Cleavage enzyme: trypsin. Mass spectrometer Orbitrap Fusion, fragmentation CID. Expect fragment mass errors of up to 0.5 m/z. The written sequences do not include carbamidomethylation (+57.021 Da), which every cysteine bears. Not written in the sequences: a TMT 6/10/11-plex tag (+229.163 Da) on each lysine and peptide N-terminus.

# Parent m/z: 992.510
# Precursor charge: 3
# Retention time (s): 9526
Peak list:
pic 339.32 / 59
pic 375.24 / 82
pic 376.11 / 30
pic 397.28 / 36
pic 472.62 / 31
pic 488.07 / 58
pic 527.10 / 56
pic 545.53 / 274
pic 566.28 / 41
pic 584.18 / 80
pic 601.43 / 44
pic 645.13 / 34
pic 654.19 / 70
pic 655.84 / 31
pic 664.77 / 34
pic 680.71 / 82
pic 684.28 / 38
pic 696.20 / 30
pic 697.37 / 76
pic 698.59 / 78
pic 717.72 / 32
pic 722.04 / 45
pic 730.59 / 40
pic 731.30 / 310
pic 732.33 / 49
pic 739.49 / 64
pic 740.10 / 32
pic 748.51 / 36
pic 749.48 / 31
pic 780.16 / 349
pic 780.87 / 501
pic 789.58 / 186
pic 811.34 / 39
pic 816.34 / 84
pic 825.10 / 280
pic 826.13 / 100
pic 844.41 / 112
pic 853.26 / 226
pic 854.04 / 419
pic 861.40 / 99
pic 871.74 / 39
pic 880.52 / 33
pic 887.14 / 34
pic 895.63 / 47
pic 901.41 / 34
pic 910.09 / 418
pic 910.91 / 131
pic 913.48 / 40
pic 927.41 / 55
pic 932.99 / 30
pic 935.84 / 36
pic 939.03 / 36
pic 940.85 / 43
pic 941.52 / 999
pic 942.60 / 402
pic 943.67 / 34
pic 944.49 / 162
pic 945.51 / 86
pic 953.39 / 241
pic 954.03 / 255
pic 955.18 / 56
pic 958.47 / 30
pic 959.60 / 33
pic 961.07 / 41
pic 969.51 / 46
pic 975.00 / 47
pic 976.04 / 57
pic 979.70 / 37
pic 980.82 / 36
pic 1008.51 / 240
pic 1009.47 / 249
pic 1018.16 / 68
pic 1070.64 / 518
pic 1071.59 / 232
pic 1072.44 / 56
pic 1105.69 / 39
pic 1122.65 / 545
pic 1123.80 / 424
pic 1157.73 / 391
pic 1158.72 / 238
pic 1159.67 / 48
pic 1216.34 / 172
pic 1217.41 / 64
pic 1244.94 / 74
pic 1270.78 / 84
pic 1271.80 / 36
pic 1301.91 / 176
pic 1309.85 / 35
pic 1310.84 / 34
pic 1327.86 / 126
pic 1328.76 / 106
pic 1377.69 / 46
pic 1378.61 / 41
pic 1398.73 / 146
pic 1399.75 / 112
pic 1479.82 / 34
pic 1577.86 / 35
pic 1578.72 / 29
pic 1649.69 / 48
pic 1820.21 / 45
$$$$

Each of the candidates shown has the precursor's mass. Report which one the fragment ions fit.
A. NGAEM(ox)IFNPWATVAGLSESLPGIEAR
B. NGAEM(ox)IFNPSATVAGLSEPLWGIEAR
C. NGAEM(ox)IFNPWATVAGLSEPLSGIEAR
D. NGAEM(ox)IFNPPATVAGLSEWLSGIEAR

B: NGAEM(ox)IFNPSATVAGLSEPLWGIEAR.

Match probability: 0.99
Peak identities:
y8+	941.52
b8+	1122.65
y9+	1070.64
b13-H2O++	780.87
b8+ isotope	1123.80
b16++	910.09
y8+ isotope	942.60
y10+	1157.73
y6+	731.30
b14++	825.10
y5+	545.53
b18-H2O++ or b18-NH3++	1009.47
b17++	953.39
b7+	1008.51
y10+ isotope	1158.72
y9+ isotope	1071.59
b15++	853.26
b13++	789.58
b21++	1216.34
b17-H2O++	944.49
y13+	1398.73
y12+	1327.86
y13+ isotope	1399.75
y12+ isotope	1328.76
b6+	861.40
y11+	1270.78
y3+	375.24
b4-NH3+	584.18
b18++	1018.16
y6+ isotope	732.33
b11+	1377.69
b4+	601.43
b11+ isotope	1378.61
b5+	748.51
y11+ isotope	1271.80
b13+	1577.86
y3+ isotope	376.11
b13+ isotope	1578.72